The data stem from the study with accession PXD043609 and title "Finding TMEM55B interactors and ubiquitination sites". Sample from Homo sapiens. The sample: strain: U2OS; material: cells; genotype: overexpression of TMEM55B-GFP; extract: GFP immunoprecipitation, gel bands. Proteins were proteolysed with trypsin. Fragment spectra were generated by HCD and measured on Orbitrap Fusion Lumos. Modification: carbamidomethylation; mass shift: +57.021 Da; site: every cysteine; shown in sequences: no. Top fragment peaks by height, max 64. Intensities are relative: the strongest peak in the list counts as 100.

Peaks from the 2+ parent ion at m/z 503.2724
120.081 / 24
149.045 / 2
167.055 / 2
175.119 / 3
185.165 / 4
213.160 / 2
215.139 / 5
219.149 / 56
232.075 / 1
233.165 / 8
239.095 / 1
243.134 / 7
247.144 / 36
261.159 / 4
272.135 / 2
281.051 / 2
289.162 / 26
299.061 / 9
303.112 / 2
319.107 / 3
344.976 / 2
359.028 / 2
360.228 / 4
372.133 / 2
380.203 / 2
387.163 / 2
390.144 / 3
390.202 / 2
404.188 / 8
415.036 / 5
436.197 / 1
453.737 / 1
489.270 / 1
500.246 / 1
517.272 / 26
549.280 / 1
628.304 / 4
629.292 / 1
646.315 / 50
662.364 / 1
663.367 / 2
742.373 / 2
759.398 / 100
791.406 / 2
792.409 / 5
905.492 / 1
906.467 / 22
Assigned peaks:
imm. F	120.081
y1	175.119
internal-LE-CO	215.139
a2	219.149
internal-FL-CO	233.165
internal-LE	243.134
b2	247.144
internal-FL	261.159
y2-NH3	272.135
y2	289.162
b3	360.228
y6^2	380.203
y3-NH3	387.163
internal-FLE	390.202
y3	404.188
y7^2	453.737
b4	489.270
y4-NH3	500.246
y4	517.272
y5-H2O	628.304
y5-NH3	629.292
y5	646.315
y6-NH3	742.373
y6	759.398
y7	906.467
ID: VFLEIDNR
How sure: confident, 99%
Other candidates: none
Mods: none
Formula: C45H72N12O14
Monoisotopic mass: 1004.5291 Da
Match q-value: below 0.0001
Protein match: Neurogenic locus notch homolog protein 2 (NOTCH2, Q04721)
Location: 1623-1630
Species: Homo sapiens